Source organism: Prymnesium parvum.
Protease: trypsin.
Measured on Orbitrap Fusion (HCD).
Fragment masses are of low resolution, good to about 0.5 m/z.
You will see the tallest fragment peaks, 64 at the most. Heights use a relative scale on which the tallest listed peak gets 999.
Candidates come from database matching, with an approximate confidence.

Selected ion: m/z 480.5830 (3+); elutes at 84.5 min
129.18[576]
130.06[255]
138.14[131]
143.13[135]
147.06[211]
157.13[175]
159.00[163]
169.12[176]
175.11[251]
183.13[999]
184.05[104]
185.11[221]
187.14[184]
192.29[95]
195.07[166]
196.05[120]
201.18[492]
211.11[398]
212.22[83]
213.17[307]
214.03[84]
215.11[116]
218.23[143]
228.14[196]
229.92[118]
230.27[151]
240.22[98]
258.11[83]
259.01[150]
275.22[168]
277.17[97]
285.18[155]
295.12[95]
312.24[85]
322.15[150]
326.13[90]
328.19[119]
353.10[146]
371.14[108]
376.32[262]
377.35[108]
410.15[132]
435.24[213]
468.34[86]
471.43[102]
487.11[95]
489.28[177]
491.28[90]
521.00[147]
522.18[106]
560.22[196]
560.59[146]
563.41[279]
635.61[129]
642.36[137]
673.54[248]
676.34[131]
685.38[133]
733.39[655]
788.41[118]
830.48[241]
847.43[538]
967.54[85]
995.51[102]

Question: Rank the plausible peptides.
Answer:
1. EVEM[+15.9949]FDLALTKK, probability 99%

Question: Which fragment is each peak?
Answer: y1-H2O (129.18), y1 (147.06), a2 (201.18), b2-H2O (211.11), y2 (275.22), y3 (376.32), y8++ (468.34), b4-H2O (487.11), y4 (489.28), y5 (560.22), y6 (673.54), y7 (788.41)

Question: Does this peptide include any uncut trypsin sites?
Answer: 1: after K11.

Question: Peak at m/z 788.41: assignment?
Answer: The peak at m/z 788.41 comes from y7, that is, the last 7 residues (DLALTKK), charge 1+.

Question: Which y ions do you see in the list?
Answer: y1, y2, y3, y4, y5, y6, y7 and y8.